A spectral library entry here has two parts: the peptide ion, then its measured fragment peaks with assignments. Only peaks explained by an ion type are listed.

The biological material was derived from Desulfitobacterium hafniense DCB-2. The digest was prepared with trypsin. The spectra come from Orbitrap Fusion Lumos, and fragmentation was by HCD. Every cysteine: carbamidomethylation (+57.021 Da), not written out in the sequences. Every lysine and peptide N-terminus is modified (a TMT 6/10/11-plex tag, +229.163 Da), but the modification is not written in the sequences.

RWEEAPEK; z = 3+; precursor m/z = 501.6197
102.0553:12 "imm. E"
159.0921:10 "imm. W"
193.6400:9 "b1++"
199.1084:15 "int(PE-CO)"
227.1034:6 "int(PE)"
230.1709:49 "whole tag"
301.6904:38 "y3++"
351.2017:36 "b3++"
376.2774:58 "y1"
386.2733:12 "b1"
415.7235:57 "b4++"
451.2420:21 "b5++"
487.3098:10 "y2-H2O"
499.7694:7 "b6++"
505.3205:58 "y2"
550.2926:8 "y7-H2O++"
555.3260:14 "b2-NH3"
564.2901:9 "b7++"
602.3735:100 "y3"
673.4097:28 "y4"
684.3691:38 "b3-NH3"
701.3956:11 "b3"
802.4482:17 "y5"
813.4120:37 "b4-NH3"
830.4387:31 "b4"
873.4807:15 "a5"
884.4496:16 "b5-NH3"
901.4766:13 "b5"
1099.5745:7 "y7-H2O"
1127.5710:9 "b7"
1128.5721:9 "b7 isotope"
Posterior probability: 99%